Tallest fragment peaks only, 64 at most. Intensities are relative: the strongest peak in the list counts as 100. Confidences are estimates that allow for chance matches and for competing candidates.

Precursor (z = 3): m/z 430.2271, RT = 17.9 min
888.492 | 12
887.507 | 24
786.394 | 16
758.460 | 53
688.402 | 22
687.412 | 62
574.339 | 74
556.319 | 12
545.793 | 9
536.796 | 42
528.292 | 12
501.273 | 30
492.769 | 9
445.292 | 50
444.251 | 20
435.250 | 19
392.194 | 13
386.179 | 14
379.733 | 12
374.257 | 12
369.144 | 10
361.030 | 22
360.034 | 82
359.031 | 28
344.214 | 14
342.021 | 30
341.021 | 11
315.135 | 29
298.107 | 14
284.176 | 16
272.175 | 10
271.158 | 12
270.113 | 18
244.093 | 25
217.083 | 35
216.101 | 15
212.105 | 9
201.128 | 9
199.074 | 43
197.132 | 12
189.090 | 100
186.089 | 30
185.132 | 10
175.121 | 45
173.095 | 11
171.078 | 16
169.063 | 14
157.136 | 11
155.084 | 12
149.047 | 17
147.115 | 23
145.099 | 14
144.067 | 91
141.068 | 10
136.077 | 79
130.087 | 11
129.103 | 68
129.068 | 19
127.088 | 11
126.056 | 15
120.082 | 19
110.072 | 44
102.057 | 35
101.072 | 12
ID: DTANEALEAAKR
Match probability: 0.99
Mods: none | Chemical formula: C52H89N17O21 | Protein match: Succinate--CoA ligase [GDP-forming] subunit beta, mitochondrial (SUCLG2, Q96I99) | Protein positions: 63-74 | Species: Homo sapiens | Measured neutral mass: 1287.659 Da | Stretches of unproven order: D1-T2, A10-K11
Ion assignments: 175.121 y1 +R | 374.257 y3 +AK | 445.292 y4 +A | 574.339 y5 +E | 687.412 y6 +L | 344.214 y6^2 | 758.460 y7 +A | 379.733 y7^2 | 887.507 y8 +E | 444.251 y8^2 | 501.273 y9^2 +N | 536.796 y10^2 +A | 217.083 b2 +DT | 556.319 y5-H2O | 435.250 y8-H2O^2 | 492.769 y9-NH3^2 | 528.292 y10-NH3^2 | 199.074 b2-H2O | 270.113 b3-H2O | 189.090 a2 | 315.135 int. ANE | 102.057 imm E

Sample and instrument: Derived from Homo sapiens. Sample details: strain: HK-2; material: cells. The protease used was trypsin. Measured on Q Exactive (HCD).